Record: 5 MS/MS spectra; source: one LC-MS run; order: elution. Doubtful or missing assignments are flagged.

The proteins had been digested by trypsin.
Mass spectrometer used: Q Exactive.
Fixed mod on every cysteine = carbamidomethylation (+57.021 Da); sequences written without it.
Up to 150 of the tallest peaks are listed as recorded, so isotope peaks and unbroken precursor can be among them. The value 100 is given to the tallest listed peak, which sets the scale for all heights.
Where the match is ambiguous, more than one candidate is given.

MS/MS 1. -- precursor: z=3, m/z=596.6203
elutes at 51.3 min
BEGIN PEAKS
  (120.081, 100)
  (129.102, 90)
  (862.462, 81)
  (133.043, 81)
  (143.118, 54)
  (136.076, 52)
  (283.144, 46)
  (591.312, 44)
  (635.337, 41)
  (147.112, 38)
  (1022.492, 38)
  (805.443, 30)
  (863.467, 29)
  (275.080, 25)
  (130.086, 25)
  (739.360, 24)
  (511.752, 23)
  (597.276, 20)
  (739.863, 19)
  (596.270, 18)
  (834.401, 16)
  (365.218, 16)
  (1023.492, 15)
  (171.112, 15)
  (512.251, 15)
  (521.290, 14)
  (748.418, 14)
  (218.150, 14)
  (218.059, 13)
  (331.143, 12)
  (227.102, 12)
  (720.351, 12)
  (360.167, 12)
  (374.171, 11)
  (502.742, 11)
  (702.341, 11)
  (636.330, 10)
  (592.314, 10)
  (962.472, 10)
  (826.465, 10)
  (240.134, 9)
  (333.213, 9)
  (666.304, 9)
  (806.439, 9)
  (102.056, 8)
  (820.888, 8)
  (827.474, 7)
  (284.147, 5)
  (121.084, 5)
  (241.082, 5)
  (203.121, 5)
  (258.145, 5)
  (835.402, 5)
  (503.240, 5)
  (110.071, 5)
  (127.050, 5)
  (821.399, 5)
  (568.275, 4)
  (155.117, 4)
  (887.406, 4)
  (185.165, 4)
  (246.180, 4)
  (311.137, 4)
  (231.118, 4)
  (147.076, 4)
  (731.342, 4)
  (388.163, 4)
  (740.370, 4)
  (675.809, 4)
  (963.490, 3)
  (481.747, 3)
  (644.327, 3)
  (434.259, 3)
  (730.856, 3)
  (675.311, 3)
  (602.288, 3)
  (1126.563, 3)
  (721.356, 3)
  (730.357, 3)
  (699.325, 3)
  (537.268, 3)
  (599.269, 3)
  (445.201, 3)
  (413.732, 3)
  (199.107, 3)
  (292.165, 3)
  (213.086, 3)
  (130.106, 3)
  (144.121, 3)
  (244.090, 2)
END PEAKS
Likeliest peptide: unknown
Measured neutral mass: 1786.839 Da

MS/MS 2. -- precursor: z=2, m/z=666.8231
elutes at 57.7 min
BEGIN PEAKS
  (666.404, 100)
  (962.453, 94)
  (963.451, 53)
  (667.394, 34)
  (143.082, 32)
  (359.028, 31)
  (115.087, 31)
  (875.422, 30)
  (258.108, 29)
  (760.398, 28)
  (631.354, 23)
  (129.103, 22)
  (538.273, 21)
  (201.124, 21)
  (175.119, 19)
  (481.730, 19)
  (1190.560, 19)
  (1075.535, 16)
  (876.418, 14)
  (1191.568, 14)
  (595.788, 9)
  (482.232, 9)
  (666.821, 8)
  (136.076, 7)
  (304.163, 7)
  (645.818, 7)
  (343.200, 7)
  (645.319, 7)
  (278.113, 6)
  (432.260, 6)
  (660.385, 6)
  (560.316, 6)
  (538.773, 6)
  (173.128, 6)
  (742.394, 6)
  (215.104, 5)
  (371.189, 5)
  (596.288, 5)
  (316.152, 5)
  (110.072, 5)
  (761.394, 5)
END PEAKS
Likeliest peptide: (carb)-VDISDEAQKER (uncertain); alternatively (carb)-VDLSDEAQKER (outside chance)
Mass alone cannot separate the I and L versions.
Measured neutral mass: 1331.632 Da
Fragment annotation (first sequence):
- a1, 115.087
- b1, 143.082
- internal IS-CO, 173.128
- y1, 175.119
- internal IS, 201.124
- b2, 258.108
- y2, 304.163
- internal DIS, 316.152
- a3, 343.200
- b3, 371.189
- y3, 432.260
- y8++, 481.730
- y8++ isotope, 482.232
- y9++, 538.273
- y9++ isotope, 538.773
- y4, 560.316
- y10++, 595.788
- y10++ isotope, 596.288
- y5, 631.354
- p++, 666.821
- y6-H2O, 742.394
- y6, 760.398
- y6 isotope, 761.394
- y7, 875.422
- y7 isotope, 876.418
- y8, 962.453
- y8 isotope, 963.451
- y9, 1075.535
- y10, 1190.560
- y10 isotope, 1191.568

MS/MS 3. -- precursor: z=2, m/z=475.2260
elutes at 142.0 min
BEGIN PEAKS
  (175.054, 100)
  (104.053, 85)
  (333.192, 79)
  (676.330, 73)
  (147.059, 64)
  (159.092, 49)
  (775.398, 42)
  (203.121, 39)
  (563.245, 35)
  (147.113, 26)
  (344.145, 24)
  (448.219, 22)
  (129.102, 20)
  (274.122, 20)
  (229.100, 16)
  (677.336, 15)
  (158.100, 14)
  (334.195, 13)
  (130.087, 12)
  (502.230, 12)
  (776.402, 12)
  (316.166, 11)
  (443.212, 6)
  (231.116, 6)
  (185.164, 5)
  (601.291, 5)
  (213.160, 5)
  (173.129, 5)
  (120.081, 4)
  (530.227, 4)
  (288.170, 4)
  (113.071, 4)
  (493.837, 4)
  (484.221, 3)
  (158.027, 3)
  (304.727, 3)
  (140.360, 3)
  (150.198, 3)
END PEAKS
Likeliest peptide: (carb)-MVLDDWK (probable)
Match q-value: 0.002
Measured neutral mass: 948.437 Da
Fragment annotation:
- immonium M, 104.053
- y1-H2O, 129.102
- y1-NH3, 130.087
- a1, 147.059
- y1, 147.113
- immonium W, 159.092
- b1, 175.054
- internal VL-CO, 185.164
- internal VL, 213.160
- b2, 274.122
- y2-NH3, 316.166
- y2, 333.192
- y2 isotope, 334.195
- internal LDD, 344.145
- internal VLDD, 443.212
- y3, 448.219
- b4-H2O, 484.221
- b4, 502.230
- internal LDDW, 530.227
- y4, 563.245
- y5, 676.330
- y5 isotope, 677.336
- y6, 775.398
- y6 isotope, 776.402

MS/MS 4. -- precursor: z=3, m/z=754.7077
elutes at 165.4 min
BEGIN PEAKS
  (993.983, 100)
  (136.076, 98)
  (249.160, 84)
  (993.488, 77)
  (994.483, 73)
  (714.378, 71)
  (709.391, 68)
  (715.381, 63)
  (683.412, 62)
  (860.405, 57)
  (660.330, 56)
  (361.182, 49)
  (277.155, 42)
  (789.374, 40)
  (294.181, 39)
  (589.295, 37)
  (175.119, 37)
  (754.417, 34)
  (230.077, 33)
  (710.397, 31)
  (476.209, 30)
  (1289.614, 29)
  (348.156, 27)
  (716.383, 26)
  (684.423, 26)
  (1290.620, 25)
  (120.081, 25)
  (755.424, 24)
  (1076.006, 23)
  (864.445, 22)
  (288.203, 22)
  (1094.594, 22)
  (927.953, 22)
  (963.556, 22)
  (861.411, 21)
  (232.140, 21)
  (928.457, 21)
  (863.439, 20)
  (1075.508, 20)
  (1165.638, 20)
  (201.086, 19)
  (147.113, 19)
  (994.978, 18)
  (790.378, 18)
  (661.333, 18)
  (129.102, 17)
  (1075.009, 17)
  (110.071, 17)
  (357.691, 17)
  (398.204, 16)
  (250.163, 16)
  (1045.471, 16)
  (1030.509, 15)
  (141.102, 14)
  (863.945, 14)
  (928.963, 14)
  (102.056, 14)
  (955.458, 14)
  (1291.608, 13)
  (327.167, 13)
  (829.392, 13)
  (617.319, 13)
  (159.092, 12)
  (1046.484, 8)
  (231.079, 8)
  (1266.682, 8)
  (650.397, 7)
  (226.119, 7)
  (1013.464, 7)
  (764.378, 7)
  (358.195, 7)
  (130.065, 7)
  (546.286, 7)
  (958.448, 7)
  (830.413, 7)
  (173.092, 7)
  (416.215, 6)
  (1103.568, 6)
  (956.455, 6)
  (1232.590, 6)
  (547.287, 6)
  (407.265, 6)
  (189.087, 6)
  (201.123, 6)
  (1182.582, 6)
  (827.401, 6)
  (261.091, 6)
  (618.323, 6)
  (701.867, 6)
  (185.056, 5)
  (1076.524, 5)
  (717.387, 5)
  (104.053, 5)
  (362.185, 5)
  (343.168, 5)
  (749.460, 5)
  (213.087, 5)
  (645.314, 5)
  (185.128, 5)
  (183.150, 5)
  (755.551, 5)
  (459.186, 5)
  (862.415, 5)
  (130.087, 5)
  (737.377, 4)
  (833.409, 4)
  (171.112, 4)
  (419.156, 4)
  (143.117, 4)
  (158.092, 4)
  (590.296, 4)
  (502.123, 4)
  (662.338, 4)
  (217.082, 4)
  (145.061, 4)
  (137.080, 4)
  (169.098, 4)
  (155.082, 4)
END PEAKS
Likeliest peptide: none found
Measured neutral mass: 2261.101 Da

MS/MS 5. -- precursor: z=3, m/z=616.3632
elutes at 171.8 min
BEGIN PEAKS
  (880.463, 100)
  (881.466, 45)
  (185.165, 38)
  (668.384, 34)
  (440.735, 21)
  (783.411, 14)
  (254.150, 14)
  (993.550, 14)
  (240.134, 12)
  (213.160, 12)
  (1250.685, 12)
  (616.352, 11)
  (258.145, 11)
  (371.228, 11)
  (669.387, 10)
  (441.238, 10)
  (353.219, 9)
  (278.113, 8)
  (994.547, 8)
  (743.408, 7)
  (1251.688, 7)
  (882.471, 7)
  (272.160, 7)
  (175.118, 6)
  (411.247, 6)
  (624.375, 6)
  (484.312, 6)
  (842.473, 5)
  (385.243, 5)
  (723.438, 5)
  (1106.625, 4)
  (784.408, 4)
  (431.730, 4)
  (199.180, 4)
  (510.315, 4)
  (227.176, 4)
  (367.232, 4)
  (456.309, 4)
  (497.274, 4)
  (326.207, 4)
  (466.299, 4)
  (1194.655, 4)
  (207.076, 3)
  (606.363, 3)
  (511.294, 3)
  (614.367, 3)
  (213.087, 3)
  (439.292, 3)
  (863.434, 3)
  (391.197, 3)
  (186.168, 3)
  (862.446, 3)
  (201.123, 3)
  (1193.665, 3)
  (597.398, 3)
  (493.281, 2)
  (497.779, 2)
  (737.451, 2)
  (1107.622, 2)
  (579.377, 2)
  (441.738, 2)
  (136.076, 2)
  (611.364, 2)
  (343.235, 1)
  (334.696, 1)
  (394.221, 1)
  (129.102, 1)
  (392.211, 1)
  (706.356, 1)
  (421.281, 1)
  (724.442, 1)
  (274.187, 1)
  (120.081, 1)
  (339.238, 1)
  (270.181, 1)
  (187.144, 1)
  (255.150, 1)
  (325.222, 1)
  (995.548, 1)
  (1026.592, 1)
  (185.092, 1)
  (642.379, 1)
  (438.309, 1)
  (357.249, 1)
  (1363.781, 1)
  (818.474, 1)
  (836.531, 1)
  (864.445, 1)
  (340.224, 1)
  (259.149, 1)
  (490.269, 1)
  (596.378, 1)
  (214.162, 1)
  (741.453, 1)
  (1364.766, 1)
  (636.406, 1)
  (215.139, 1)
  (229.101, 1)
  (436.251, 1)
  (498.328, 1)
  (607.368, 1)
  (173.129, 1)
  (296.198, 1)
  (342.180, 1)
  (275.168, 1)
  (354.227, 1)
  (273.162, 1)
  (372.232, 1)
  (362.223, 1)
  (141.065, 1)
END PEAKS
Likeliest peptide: unknown
Measured neutral mass: 1846.068 Da